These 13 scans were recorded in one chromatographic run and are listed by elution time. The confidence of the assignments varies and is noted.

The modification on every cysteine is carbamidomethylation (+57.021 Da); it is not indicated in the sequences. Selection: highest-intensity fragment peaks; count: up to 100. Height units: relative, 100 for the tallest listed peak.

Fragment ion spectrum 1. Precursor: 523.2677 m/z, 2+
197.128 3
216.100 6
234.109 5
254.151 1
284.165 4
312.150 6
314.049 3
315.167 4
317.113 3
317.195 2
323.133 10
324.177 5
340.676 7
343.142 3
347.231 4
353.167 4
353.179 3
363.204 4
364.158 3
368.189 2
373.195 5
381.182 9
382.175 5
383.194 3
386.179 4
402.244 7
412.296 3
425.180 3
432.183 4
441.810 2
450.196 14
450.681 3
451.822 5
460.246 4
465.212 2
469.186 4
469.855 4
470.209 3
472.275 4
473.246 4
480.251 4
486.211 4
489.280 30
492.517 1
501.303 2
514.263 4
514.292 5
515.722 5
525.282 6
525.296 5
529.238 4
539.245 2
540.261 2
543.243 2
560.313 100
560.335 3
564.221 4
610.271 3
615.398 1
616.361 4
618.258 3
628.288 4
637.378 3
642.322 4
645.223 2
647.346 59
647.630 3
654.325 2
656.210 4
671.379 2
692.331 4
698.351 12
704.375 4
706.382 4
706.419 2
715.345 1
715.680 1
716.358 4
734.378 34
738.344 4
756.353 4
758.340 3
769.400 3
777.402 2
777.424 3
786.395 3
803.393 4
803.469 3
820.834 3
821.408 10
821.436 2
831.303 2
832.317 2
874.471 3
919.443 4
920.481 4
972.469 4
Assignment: [-18.0106]-ELSSSASNIR
Assignment confidence: 0.70
Runners-up: another sequence or form 0.30
Peak identities: 560.313 is y(5), 647.346 is y(6), 734.378 is y(7), 489.280 is y(4), 821.408 is y(8), 381.182 is b(4)-18, 402.244 is y(3), 312.150 is b(3), 324.177 is y(6)^2+, 315.167 is y(6)-18^2+, 514.263 is p-18^2+, 716.358 is y(7)-18, 486.211 is b(5), 803.393 is y(8)-18, 197.128 is a(2), 758.340 is b(8), 539.245 is b(6)-18

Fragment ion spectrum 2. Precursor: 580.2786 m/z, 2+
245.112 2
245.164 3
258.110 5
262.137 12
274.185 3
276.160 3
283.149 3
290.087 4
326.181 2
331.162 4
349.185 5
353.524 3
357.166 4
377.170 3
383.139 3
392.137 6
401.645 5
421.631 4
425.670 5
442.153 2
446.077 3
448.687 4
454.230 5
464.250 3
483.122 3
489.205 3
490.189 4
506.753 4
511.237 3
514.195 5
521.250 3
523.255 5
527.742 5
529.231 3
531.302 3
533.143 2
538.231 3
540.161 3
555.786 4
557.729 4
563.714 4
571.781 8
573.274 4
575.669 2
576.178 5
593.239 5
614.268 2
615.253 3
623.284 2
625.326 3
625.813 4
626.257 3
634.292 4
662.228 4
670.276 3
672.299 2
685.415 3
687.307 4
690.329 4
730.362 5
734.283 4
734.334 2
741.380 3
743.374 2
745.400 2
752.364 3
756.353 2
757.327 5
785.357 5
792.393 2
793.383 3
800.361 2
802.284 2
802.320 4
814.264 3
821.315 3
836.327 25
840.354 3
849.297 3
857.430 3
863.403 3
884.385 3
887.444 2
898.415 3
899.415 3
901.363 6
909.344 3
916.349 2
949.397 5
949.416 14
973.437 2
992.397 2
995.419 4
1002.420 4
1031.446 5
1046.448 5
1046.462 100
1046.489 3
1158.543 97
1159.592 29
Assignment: IPLNESQ[+0.9840]DDK
Assignment confidence: 0.90
Runners-up: IPLN[+0.9840]ESQDDK 0.05
Protein match: 4-hydroxyphenylpyruvate dioxygenase (CCNA_02616, A0A0H3CB33) | Organism: Caulobacter vibrioides
Peak identities (best match): 1046.462 is y(9), 836.327 is y(7), 949.416 is y(8), 262.137 is y(2), 593.239 is y(5), 454.230 is PLNE internal, 995.419 is b(9)-18, 377.170 is y(3), 899.415 is b(8) isotope, 898.415 is b(8), 245.112 is y(2)-17

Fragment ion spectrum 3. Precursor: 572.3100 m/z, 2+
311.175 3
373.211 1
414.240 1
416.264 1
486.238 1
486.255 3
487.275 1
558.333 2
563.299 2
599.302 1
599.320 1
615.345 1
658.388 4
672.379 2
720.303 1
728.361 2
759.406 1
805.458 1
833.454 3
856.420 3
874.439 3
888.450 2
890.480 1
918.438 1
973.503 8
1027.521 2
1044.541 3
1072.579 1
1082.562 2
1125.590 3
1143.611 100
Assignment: VRDDIEQIR
Assignment confidence: 0.90
Protein match: Molybdenum cofactor biosynthesis protein B (moaB, A0A0H3C3L0) | Organism: Caulobacter vibrioides
Peak identities: 1143.611 is p, 658.388 is y(5), 856.420 is b(7), 1044.541 is y(8), 888.450 is y(7), 563.299 is p-18^2+, 728.361 is b(6), 1027.521 is y(8)-17, 599.320 is b(5), 416.264 is y(3), 486.238 is b(4)

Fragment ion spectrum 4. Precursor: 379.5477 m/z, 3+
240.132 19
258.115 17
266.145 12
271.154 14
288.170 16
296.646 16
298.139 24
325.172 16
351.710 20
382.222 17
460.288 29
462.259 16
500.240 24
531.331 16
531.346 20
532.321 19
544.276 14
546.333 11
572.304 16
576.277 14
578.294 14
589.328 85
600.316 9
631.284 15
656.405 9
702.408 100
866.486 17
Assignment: unknown

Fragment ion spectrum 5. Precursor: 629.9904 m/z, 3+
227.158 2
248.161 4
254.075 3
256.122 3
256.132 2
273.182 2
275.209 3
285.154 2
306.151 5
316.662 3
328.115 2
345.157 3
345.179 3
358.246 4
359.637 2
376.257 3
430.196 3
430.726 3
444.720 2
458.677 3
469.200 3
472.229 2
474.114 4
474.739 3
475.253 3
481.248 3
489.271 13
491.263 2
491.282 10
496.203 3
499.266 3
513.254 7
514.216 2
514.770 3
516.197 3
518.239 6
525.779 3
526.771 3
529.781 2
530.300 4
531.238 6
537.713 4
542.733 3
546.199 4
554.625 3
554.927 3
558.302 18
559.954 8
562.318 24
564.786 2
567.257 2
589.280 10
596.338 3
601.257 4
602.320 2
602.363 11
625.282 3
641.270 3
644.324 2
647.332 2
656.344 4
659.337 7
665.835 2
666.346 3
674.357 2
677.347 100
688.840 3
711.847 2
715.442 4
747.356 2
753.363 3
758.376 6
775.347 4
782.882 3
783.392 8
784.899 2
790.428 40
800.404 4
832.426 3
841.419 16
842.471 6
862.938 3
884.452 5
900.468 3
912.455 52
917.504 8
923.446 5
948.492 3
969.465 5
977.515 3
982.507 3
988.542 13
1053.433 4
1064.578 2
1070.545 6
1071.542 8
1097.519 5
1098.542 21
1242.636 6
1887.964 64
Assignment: [-18.0106]-EVLPHAPDAWIDADKTK
Assignment confidence: 0.75
Runners-up: another sequence or form 0.25
Peak identities: 677.347 is y(6), 1887.964 is p, 912.455 is b(9), 790.428 is y(7), 562.318 is y(5), 1098.542 is b(10), 558.302 is b(5), 841.419 is b(8), 491.282 is y(4), 559.954 is y(15)^3+, 659.337 is y(6)-18, 1070.545 is a(10), 358.246 is y(3)-18, 248.161 is y(2), 376.257 is y(3), 345.179 is DKT internal, 430.196 is DADK internal, 665.835 is y(12)^2+

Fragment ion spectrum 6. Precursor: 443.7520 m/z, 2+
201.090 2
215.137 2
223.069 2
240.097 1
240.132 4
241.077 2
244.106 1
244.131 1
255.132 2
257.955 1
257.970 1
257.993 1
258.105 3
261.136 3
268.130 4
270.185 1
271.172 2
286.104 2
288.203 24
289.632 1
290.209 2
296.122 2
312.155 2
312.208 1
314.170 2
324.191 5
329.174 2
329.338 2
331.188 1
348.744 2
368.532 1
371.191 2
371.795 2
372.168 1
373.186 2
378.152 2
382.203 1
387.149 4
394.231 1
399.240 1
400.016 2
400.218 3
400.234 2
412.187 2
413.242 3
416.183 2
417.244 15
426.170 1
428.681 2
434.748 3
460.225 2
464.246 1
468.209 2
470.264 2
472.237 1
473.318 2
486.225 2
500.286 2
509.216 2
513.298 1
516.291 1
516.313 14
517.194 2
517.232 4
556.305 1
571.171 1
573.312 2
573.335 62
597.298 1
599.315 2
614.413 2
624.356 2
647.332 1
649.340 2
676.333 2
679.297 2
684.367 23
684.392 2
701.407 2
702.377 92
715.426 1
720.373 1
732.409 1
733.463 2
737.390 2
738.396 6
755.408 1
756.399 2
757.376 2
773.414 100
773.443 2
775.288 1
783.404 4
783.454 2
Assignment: IAEGVELR
Assignment confidence: 0.90
Runners-up: LAEGVELR 0.10
Peak identities (best match): 773.414 is y(7), 702.377 is y(6), 573.335 is y(5), 288.203 is y(2), 684.367 is y(6)-18, 417.244 is y(3), 516.313 is y(4), 400.218 is y(3)-17, 434.748 is p-18^2+, 271.172 is y(2)-17, 314.170 is b(3), 470.264 is b(5), 371.191 is b(4), 556.305 is y(5)-17, 755.408 is y(7)-18

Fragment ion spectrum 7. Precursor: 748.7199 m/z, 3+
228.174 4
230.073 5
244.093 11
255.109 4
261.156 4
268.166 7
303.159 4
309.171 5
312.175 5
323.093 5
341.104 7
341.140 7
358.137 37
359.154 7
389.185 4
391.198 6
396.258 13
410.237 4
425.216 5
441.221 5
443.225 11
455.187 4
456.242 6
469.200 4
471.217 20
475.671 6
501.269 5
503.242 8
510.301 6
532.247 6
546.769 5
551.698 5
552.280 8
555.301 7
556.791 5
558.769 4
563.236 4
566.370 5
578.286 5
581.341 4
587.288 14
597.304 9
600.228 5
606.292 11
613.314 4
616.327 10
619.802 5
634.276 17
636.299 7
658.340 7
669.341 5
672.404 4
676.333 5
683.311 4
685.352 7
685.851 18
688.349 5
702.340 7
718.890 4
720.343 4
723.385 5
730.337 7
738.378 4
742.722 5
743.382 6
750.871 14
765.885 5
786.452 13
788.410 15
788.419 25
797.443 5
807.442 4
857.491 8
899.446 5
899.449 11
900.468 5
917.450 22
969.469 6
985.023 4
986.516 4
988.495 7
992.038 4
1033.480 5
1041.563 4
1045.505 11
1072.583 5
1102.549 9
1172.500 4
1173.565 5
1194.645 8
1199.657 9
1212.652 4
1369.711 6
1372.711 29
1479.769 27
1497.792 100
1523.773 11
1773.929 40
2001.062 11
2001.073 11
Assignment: DQNLYIKPVAGGAETALTT[-18.0106]DGK
Assignment confidence: 0.35
Runners-up: DQNLYIKPVAGGAETALT[-18.0106]TDGK 0.35; DQNLYIKPVAGGAETALTTD[-18.0106]GK 0.20; another sequence or form 0.10
Protein match: Xaa-pro dipeptidyl-peptidase (CCNA_02237, A0A0H3CBJ5) | Organism: Caulobacter vibrioides
Peak identities (best match): 1497.792 is y(16), 1773.929 is y(18), 358.137 is b(3), 1479.769 is y(16)-18, 788.419 is y(8), 917.450 is y(9), 471.217 is b(4), 634.276 is b(5), 587.288 is y(13)^2+, 396.258 is KPVA internal, 2001.062 is y(20), 1045.505 is y(11), 244.093 is b(2), 443.225 is a(4), 616.327 is y(6), 1199.657 is b(11), 1102.549 is y(12), 503.242 is y(5), 685.352 is y(15)^2+, 341.104 is b(3)-17, 730.337 is b(6)-17, 359.154 is GAET internal, 988.495 is y(10), 268.166 is PVA internal, 1369.711 is y(15), 391.198 is NLY internal, 1173.565 is y(13), 899.446 is y(9)-18, 578.286 is y(13)-18^2+, 742.722 is p-18^3+, 797.443 is y(17)-17^2+, 676.333 is y(15)-18^2+, 992.038 is y(20)-18^2+

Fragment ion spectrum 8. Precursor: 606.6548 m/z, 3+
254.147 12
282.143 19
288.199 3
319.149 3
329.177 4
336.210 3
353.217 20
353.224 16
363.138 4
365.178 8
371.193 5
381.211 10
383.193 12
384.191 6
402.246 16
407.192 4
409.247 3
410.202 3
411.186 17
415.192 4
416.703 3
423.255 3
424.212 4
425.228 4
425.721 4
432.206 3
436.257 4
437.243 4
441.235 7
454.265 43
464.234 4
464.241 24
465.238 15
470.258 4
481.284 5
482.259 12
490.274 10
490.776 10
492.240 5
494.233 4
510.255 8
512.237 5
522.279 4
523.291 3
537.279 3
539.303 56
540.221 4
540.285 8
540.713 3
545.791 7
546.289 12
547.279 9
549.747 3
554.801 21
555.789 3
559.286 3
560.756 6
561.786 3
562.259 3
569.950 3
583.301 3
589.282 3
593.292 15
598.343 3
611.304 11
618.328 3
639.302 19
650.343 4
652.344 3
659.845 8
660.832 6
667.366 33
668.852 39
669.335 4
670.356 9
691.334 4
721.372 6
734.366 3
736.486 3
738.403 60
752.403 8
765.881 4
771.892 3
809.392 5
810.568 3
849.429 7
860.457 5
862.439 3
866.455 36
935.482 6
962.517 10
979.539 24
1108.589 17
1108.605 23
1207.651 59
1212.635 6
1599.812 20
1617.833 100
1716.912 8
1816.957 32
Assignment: no confident match

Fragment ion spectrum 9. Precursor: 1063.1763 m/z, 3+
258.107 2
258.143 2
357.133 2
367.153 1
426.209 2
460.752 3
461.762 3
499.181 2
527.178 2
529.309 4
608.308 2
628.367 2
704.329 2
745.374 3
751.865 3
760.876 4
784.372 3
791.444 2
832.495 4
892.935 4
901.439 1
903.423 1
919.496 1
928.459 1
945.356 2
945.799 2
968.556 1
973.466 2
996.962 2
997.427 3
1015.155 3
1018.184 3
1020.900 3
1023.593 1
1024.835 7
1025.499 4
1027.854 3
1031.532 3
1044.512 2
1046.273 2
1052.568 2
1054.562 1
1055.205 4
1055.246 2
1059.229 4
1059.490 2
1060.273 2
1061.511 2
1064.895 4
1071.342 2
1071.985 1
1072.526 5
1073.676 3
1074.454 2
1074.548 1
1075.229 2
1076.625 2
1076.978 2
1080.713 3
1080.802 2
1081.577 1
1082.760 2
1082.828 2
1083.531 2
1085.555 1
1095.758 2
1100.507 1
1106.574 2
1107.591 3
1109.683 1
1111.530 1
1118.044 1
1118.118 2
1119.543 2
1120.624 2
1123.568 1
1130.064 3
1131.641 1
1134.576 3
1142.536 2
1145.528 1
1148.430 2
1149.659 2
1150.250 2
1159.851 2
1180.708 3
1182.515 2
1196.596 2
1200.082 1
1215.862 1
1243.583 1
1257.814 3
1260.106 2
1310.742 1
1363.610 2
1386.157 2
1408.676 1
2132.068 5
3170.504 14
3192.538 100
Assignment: N[+0.9840]GTTLREEAVGGGYLTNEEFEQYVRPEK
Assignment confidence: 0.40
Runners-up: another sequence or form 0.60
Peak identities: 1024.835 is y(27)^3+, 1072.526 is b(10), 529.309 is y(4), 784.372 is y(12)^2+, 751.865 is b(15)-17^2+, 791.444 is y(6), 628.367 is y(5), 258.143 is y(2)-18, 996.962 is b(19)^2+, 973.466 is b(9), 919.496 is y(7), 1111.530 is b(11)-18, 1243.583 is b(13)

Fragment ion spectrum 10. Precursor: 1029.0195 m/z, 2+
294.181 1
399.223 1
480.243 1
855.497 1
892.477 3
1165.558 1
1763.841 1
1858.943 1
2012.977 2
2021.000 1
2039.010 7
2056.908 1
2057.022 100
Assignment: PTTVFTSMDGKPTTLADFK
Assignment confidence: 0.90
Protein match: Thiol:disulfide interchange protein tlpA (CCNA_02293, A0A0H3CAB2) | Organism: Caulobacter vibrioides
Peak identities: 2057.022 is p, 892.477 is y(8), 399.223 is b(4), 1858.943 is y(17), 1165.558 is b(11), 1763.841 is b(17), 294.181 is y(2), 480.243 is y(4)

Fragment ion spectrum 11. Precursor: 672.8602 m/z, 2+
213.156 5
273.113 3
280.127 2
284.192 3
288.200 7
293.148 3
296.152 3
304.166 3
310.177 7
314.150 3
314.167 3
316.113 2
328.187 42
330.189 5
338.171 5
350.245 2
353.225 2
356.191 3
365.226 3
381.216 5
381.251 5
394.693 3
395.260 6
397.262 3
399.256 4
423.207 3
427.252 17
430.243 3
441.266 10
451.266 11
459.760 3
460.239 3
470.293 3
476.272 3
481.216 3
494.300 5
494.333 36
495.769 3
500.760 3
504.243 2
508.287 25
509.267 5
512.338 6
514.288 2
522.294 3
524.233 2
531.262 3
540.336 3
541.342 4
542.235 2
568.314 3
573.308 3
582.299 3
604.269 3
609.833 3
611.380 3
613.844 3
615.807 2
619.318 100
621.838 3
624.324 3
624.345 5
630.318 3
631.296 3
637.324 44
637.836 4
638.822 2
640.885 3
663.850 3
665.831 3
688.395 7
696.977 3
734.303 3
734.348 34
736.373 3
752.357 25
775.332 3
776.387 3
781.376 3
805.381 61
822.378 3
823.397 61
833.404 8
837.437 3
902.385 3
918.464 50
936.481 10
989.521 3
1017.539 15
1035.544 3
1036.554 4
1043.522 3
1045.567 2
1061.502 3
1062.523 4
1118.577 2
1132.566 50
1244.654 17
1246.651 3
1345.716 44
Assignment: VLDVLAD[-18.0106]EGYIR
Assignment confidence: 0.70
Runners-up: VLDVLADE[-18.0106]GYIR 0.20
Protein match: Small ribosomal subunit protein uS8 (rpsH, B8H4E8) | Organism: Caulobacter vibrioides
Peak identities (best match): 619.318 is y(5)-18, 805.381 is y(7), 1132.566 is y(10), 918.464 is y(8), 637.324 is y(5), 328.187 is b(3), 734.348 is y(6), 508.287 is y(4), 427.252 is b(4), 1017.539 is y(9), 451.266 is y(3), 441.266 is LDVL internal, 288.200 is y(2), 310.177 is b(3)-18, 213.156 is b(2), 509.267 is y(9)^2+, 399.256 is a(4), 540.336 is b(5), 500.760 is y(9)-17^2+, 611.380 is b(6), 837.437 is b(8), 663.850 is p-18^2+

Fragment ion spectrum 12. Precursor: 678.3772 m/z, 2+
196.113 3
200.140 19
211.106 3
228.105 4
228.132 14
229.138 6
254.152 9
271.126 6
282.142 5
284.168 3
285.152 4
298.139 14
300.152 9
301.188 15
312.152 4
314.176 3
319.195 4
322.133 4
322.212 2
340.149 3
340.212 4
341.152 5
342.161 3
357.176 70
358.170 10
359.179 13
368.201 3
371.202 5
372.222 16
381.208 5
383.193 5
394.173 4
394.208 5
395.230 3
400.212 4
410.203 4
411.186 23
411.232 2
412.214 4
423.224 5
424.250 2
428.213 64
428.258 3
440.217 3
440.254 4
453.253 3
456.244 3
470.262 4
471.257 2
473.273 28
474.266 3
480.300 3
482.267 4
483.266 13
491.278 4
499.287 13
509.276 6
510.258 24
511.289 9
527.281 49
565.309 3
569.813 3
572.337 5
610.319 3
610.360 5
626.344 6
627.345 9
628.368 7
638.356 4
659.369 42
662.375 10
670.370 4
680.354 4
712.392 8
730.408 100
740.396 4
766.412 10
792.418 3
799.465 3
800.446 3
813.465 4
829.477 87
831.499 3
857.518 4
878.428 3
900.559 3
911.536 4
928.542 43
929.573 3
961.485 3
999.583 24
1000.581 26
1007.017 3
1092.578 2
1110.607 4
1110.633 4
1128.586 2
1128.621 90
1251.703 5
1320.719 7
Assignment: unidentified

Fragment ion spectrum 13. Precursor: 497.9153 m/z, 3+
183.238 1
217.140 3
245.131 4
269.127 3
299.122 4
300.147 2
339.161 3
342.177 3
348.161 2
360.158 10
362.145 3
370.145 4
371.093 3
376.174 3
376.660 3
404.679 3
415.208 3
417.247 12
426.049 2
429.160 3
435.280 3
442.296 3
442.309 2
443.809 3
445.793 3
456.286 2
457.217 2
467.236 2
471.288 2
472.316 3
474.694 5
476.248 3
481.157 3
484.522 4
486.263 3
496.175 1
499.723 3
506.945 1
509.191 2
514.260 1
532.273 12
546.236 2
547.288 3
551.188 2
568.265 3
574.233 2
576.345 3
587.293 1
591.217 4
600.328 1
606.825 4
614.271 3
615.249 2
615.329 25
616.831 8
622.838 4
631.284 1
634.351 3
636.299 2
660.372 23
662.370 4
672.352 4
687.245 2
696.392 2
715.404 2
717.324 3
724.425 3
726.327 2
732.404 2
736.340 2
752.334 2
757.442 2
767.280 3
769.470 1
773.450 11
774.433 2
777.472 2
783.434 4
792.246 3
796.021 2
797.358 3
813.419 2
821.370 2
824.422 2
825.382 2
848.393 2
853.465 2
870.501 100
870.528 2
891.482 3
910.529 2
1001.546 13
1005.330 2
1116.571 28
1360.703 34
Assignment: MMLDMPLKDIER
Assignment confidence: 0.99
Protein match: DNA-directed RNA polymerase subunit beta' (rpoC, Q9AAU1) | Organism: Caulobacter vibrioides
Peak identities: 870.501 is y(7), 1360.703 is y(11), 1116.571 is y(9), 615.329 is y(10)^2+, 660.372 is y(5), 1001.546 is y(8), 532.273 is y(4), 417.247 is y(3), 773.450 is y(6), 360.158 is MLD internal, 245.131 is ML internal, 606.825 is y(10)-17^2+, 376.174 is b(3), 696.392 is PLKDIE internal, 853.465 is y(7)-17, 514.260 is y(4)-18

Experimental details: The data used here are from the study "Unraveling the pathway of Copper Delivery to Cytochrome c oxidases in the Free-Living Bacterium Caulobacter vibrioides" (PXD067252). The analysed material came from Caulobacter vibrioides NA1000. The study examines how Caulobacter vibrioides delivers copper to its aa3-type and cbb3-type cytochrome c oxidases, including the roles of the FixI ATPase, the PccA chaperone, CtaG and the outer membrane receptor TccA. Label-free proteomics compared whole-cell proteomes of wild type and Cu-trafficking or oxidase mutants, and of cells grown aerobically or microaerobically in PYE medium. Conditions of this sample: strain: NA1000; material: whole cells. The digestion used trypsin. Note that the instrument was timsTOF Pro.